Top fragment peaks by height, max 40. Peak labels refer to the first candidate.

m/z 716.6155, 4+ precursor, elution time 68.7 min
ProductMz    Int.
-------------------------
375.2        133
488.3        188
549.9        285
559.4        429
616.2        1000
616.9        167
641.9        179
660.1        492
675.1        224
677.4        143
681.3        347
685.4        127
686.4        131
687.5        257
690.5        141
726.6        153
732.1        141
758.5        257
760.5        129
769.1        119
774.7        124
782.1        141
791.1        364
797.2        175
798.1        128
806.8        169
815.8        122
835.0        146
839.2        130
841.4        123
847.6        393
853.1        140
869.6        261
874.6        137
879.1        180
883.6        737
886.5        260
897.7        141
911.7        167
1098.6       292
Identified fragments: {"883.6": "b15(2+)", "660.1": "b17(3+)", "559.4": "y5", "847.6": "y15(2+)", "791.1": "y14(2+)", "1098.6": "y10", "549.9": "y10(2+)", "886.5": "y8", "758.5": "y7", "687.5": "y6", "488.3": "y4", "911.7": "y16(2+)", "726.6": "y13(2+)", "782.1": "y14-H2O(2+)", "874.6": "b15-H2O(2+)", "375.2": "y3", "685.4": "a6"}
Interpretation: [+27.9949]-LSDLQKEAEKLESEHPDQAQAILSR
Estimated confidence: 0.45
Alternatives: LSDLQKEAEK[+27.9949]LESEHPDQAQAILSR, 0.10; LS[+27.9949]DLQKEAEKLESEHPDQAQAILSR, 0.05; LSDLQK[+27.9949]EAEKLESEHPDQAQAILSR, 0.05
The peaks do not settle the modification site.
Neutral mass: 2862.433 Da

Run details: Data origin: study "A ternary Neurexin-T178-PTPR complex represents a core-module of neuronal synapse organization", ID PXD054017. Species in the dataset: Mus musculus and Rattus norvegicus. Peptides were generated by digestion with trypsin. Fragments were measured at unit resolution, so match them within 0.5 m/z.